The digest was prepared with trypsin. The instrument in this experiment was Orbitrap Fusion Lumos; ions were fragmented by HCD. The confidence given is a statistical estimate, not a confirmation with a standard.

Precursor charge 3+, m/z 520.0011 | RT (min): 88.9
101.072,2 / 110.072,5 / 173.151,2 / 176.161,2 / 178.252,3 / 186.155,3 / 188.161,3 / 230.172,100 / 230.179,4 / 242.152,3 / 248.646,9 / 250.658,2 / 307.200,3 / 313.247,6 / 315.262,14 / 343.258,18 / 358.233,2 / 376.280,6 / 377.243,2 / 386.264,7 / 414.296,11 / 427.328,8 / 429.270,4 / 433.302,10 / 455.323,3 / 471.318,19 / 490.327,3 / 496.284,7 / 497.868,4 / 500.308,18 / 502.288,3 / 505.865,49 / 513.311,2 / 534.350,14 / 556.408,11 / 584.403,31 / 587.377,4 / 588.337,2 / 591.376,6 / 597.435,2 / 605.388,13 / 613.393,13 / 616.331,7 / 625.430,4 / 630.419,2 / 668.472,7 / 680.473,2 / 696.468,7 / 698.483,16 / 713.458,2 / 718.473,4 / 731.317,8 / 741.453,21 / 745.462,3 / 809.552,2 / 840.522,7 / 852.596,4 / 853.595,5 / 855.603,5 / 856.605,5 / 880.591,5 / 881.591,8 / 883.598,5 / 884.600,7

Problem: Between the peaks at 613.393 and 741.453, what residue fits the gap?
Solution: A difference of 128.060 is observed; it matches glutamine (Q), residue mass 128.059.

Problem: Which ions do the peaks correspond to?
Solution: 376.280: y1 +K(tmt); 433.302: y2 +G; 534.350: y3 +T; 605.388: y4 +A; 718.473: y5 +L; 358.233: b1 +(tmt)-Q; 429.270: b2 +A; 500.308: b3 +A; 613.393: b4 +L; 741.453: b5 +Q; 840.522: b6 +V; 587.377: y4-H2O; 713.458: a5; 101.072: Imm-Q; 230.172: whole tag

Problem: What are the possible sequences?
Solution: (tmt)-QAALQVLATGK(tmt) - confident, 99%

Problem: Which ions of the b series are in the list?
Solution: b1, b2, b3, b4, b5 and b6.